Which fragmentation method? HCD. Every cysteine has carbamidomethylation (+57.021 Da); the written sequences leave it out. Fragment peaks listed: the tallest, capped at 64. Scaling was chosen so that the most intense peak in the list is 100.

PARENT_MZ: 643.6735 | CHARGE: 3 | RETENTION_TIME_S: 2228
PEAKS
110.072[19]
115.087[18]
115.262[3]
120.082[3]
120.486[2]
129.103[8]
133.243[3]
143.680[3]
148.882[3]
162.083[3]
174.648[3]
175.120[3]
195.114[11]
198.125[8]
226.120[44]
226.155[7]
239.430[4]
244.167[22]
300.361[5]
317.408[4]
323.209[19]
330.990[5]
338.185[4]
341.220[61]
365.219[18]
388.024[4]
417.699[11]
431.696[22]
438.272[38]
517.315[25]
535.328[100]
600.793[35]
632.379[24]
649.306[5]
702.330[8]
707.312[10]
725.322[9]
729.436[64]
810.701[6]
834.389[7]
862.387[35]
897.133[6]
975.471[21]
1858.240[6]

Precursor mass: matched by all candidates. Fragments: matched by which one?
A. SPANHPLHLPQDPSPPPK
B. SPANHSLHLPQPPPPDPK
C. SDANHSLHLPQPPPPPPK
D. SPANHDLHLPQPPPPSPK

C fits best. The b and y ions that match come to 3 for A, 1 for B, 12 for C and 1 for D.

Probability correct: 0.99
Assignments:
244.167,y2
341.220,y3
438.272,y4
535.328,y5
632.379,y6
729.436,y7
365.219,y7²⁺
725.322,b7
862.387,b8
431.696,b8²⁺
975.471,b9
600.793,b11²⁺
129.103,y1-H2O
226.155,y2-H2O
323.209,y3-H2O
707.312,b7-H2O
834.389,a8
195.114,int PP
198.125,int PQ-CO
226.120,int PQ
338.185,int HSL
110.072,immonium H